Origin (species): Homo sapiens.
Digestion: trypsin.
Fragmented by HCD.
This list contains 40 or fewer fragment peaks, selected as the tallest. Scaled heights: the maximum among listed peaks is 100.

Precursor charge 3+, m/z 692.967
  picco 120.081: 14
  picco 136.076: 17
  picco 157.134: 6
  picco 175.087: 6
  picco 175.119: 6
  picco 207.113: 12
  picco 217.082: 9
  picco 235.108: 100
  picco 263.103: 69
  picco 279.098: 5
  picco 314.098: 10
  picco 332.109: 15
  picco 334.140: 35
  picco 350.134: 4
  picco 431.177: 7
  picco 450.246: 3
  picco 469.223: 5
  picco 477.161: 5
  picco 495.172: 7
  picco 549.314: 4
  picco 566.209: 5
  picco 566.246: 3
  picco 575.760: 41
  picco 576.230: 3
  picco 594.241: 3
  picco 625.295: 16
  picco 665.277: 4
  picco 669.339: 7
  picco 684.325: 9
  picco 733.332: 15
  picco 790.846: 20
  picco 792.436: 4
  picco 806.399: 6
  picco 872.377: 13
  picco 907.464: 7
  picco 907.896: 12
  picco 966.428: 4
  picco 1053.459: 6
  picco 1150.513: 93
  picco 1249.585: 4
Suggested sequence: DFAYDSEVPSC(+57.02)HSIYMR
Reliability: 0.99
Modifications: carbamidomethylation on C11; Explained intensity: 88%; Backbone bonds with an ion: 12 of 16; From protein: ETS translocation variant 1 (ETV1, P50549); Residues: 262-278; Residues the ladder does not order: D1-F2, S6-E7, S13-I14, Y15-M16
Fragment ions: Imm-F (120.081), Imm-Y (136.076), y1 (175.119), SE internal (217.082), a2 (235.108), b2 (263.103), YD internal (279.098), DSE-H2O internal (314.098), DSE internal (332.109), b3 (334.140), AYD internal (350.134), DSEV internal (431.177), y3 (469.223), YDSE internal (495.172), y9^2 (575.760), y10^2 (625.295), y5 (669.339), y12^2 (733.332), y13^2 (790.846), y6 (806.399), y14^2 (872.377), y15^2 (907.896), y7 (966.428), y8 (1053.459), y9 (1150.513), y10 (1249.585)